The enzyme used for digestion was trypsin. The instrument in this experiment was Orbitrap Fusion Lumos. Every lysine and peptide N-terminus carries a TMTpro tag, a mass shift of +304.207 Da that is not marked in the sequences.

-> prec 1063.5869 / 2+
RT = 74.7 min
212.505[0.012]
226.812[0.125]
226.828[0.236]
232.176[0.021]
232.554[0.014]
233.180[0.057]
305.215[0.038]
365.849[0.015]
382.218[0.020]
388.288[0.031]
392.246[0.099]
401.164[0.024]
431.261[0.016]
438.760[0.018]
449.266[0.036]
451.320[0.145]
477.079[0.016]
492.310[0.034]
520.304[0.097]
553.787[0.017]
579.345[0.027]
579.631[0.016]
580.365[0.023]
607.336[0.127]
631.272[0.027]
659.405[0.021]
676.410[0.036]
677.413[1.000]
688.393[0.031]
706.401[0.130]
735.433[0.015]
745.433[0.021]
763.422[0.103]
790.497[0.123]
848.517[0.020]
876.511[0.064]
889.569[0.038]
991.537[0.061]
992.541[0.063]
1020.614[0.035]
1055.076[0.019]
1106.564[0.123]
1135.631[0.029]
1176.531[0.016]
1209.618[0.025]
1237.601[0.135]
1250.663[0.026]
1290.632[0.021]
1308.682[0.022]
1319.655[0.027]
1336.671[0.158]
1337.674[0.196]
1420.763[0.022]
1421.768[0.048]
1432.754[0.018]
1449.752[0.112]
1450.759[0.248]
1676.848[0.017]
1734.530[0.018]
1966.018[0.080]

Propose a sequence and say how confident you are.
SGASVGIDDMVIPEK (99%)

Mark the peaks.
451.320 = y1 +K, 580.365 = y2 +E, 677.413 = y3 +P, 790.497 = y4 +I, 889.569 = y5 +V, 1020.614 = y6 +M, 1135.631 = y7 +D, 1250.663 = y8 +D, 1420.763 = y10 +GI, 392.246 = b1 +S, 449.266 = b2 +G, 520.304 = b3 +A, 607.336 = b4 +S, 706.401 = b5 +V, 763.422 = b6 +G, 876.511 = b7 +I, 991.537 = b8 +D, 1106.564 = b9 +D, 1237.601 = b10 +M, 1336.671 = b11 +V, 1449.752 = b12 +I, 659.405 = y3-H2O, 431.261 = b2-H2O, 688.393 = b5-H2O, 492.310 = a3, 579.345 = a4, 735.433 = a6, 848.517 = a7, 1308.682 = a11, 1421.768 = a12, 1055.076 = precursor-NH3++, 401.164 = int. GIDD, 305.215 = cleaved tag, 992.541 = b8 M+1, 1337.674 = b11 M+1

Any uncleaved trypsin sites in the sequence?
No missed cleavages.

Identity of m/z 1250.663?
m/z 1250.663 is due to y8, that is, the last 8 residues (DDMVIPEK), charge 1+.

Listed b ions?
b1, b2, b3, b4, b5, b6, b7, b8, b9, b10, b11 and b12.